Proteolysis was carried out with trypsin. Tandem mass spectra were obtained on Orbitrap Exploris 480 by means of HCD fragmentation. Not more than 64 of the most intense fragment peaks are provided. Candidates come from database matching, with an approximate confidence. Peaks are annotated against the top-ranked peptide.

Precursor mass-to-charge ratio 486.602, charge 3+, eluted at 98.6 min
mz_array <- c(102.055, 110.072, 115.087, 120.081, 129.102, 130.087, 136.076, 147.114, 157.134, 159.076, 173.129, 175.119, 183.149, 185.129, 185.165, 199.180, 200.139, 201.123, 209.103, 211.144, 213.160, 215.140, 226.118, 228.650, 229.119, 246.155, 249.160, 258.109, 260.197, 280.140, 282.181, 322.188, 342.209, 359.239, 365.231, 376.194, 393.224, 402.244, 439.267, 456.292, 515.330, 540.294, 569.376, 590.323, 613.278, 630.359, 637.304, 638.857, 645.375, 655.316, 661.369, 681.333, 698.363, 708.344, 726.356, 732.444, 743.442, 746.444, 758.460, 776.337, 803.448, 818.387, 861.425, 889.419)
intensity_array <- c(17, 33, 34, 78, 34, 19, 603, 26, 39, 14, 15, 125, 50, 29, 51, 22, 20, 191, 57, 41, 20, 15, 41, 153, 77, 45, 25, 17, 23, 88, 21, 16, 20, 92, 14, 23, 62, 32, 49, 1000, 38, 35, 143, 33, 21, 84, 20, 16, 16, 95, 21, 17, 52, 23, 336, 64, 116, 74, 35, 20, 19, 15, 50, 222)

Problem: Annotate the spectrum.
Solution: 175.12 is y1, 246.16 is y2, 359.24 is y3, 456.29 is y4, 228.65 is y4++, 569.38 is y5, 732.44 is y6, 402.24 is y7++, 209.10 is b2, 280.14 is b3, 393.22 is b4, 540.29 is b5, 655.32 is b6, 726.36 is b7, 889.42 is b8, 439.27 is y4-NH3, 637.30 is b6-H2O, 708.34 is b7-H2O, 365.23 is a4, 698.36 is a7, 861.43 is a8, 157.13 is int. AI-CO, 183.15 is int. LP-CO, 185.13 is int. AI, 211.14 is int. LP, 282.18 is int. PLA, 322.19 is int. HAI, 110.07 is imm. H, 120.08 is imm. F, 136.08 is imm. Y

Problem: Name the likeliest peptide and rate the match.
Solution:
  AHAIFDAYLPLAR [confident]

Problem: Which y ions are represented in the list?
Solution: y1, y2, y3, y4, y5, y6 and y7.

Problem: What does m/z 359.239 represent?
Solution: Peak at m/z 359.239, assigned y3: the last 3 residues (LAR), charge 1+.

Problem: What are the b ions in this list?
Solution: b2, b3, b4, b5, b6, b7 and b8.